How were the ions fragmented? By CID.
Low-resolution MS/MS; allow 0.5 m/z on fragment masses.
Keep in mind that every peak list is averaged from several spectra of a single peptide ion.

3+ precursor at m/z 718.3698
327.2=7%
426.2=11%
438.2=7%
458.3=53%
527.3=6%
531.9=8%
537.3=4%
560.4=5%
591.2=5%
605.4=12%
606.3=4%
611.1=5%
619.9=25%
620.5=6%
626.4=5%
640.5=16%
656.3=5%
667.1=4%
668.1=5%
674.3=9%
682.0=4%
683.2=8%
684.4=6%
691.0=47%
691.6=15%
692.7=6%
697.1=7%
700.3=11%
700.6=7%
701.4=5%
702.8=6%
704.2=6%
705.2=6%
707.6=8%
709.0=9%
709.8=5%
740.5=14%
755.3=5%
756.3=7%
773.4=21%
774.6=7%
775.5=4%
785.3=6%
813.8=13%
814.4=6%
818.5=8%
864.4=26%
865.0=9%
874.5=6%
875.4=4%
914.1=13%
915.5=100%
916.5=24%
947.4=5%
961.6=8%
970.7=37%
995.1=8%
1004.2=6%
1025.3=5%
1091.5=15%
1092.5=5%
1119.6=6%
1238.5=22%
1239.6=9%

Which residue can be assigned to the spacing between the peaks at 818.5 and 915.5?
Here the gap is 97.0, a match for proline (P) with its residue mass of 97.1.

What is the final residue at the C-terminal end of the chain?
Residue: lysine (K).

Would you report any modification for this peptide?
Yes (carbamidomethylation on C9).

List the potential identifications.
- NVLVTFVTC(+57.02)GFPNVDETIK (confident, 99%)

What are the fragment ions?
327.2 = b3, 426.2 = b4, 458.3 = y8++, 527.3 = b5, 531.9 = y9++, 537.3 = b10-H2O++, 560.4 = y10++, 605.4 = y5, 606.3 = y5 iso1, 619.9 = b11++, 640.5 = y11++, 656.3 = b6-H2O, 674.3 = b6, 691.0 = y12++, 740.5 = y13++, 755.3 = b7-H2O, 773.4 = b7, 774.6 = b7 iso1, 813.8 = y14++, 818.5 = y7, 864.4 = y15++, 874.5 = b8, 914.1 = y16++, 915.5 = y8, 916.5 = y8 iso1, 947.4 = b17++, 970.7 = y17++, 995.1 = b18-H2O++, 1091.5 = b10, 1092.5 = b10 iso1, 1119.6 = y10, 1238.5 = b11, 1239.6 = b11 iso1

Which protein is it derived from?
Tryptophan synthase (trp2, O13831), residues 18 to 36.

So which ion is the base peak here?
Ion y8 is the peak at m/z 915.5: the last 8 residues (PNVDETIK), charge 1+.

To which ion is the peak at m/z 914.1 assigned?
The annotation at m/z 914.1 is y16++, which stands for the last 16 residues (VTFVTCGFPNVDETIK), charge 2+.

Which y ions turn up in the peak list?
y5, y7, y8, y9, y10, y11, y12, y13, y14, y15, y16 and y17.